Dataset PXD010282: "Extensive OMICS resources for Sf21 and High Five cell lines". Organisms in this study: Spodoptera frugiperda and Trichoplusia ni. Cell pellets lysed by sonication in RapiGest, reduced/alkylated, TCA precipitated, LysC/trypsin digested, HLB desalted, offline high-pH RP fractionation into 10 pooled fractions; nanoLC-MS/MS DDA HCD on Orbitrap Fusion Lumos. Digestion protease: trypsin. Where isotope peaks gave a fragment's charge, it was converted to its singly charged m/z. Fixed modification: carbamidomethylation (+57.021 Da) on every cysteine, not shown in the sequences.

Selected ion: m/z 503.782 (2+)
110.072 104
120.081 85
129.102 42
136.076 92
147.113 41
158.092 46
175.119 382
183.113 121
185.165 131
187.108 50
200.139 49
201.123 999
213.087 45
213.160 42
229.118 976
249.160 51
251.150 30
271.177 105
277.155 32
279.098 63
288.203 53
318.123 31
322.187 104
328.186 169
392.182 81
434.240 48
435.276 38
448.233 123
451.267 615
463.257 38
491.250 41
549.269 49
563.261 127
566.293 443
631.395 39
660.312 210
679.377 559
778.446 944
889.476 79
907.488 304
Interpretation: VEVIDYIR, probability 0.99
Molecular formula: C46H75N11O14 | Theoretical neutral mass: 1005.5495 Da | Explained intensity: 83% | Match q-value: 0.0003
Annotation:
* 136.076 = imm Y
* 158.092 = y1-NH3
* 175.119 = y1
* 185.165 = int VI-CO
* 201.123 = a2
* 213.160 = int VI
* 229.118 = b2
* 249.160 = int YI-CO
* 271.177 = y2-NH3
* 277.155 = int YI
* 279.098 = int DY
* 288.203 = y2
* 328.186 = b3
* 392.182 = int IDY
* 434.240 = y3-NH3
* 451.267 = y3
* 491.250 = int VIDY
* 549.269 = y4-NH3
* 566.293 = y4
* 679.377 = y5
* 778.446 = y6
* 889.476 = y7-H2O
* 907.488 = y7